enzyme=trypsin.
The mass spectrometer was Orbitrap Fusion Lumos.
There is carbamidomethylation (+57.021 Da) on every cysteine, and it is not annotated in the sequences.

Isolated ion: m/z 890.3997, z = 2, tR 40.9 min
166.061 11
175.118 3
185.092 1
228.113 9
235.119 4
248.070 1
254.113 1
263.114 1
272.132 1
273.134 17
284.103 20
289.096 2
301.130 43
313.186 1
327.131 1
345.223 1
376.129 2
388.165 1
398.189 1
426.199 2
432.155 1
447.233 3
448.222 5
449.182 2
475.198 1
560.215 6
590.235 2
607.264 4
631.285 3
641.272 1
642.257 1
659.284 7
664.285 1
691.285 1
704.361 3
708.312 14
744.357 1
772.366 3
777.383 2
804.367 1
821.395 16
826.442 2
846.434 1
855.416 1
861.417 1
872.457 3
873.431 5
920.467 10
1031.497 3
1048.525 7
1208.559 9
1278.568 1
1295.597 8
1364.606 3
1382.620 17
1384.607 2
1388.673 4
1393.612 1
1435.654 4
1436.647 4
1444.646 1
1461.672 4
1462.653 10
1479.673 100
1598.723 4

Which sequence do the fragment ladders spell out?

From precursor m/z 890.3997 and charge 2+, the neutral mass comes to 1778.785 Da.

y series (read from the C-terminus; start 19.018, water plus a proton):
y1 175.118: +156.100 = R
y ion 447.233: +272.115 = residues left unassigned
y ion 607.264: +160.031 = C(+57.02)
y ion 708.312: +101.048 = T
y ion 821.395: +113.083 = L/I
y ion 920.467: +99.072 = V
y ion 1048.525: +128.058 = Q
y ion 1208.559: +160.034 = C(+57.02)
y ion 1295.597: +87.038 = S
y ion 1382.620: +87.023 = S
y ion 1479.673: +97.053 = P
Taking the last y ion from MH+ leaves 300.12 = maybe H + Y, or N + W; order not shown

So far the sequence reads [gap 300.12]PSSCQVLTC[gap 272.115]R, with masses in place of the unread parts. I and L are not distinguished.

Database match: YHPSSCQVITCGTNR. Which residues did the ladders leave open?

The gap of 300.12 is YH, calculated 300.122.
The gap of 272.115 is GTN, calculated 272.112.
The peptide's calculated mass is 1778.783 Da.

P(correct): 0.99
Ion assignments:
  175.118 y1
  185.092 internal-PS
  235.119 internal-HP
  248.070 internal-SC
  273.134 a2
  289.096 internal-CQ
  301.130 b2
  376.129 internal-SCQ
  388.165 internal-CQV
  432.155 internal-PSSC
  447.233 y4
  475.198 internal-SCQV
  560.215 internal-PSSCQ
  590.235 y5-17
  607.264 y5
  659.284 internal-PSSCQV
  691.285 y6-17
  708.312 y6
  804.367 y7-17
  821.395 y7
  920.467 y8
  1031.497 y9-17
  1048.525 y9
  1208.559 y10
  1278.568 y11-17
  1295.597 y11
  1364.606 y12-18
  1382.620 y12
  1461.672 y13-18
  1462.653 y13-17
  1479.673 y13
  1598.723 y14-18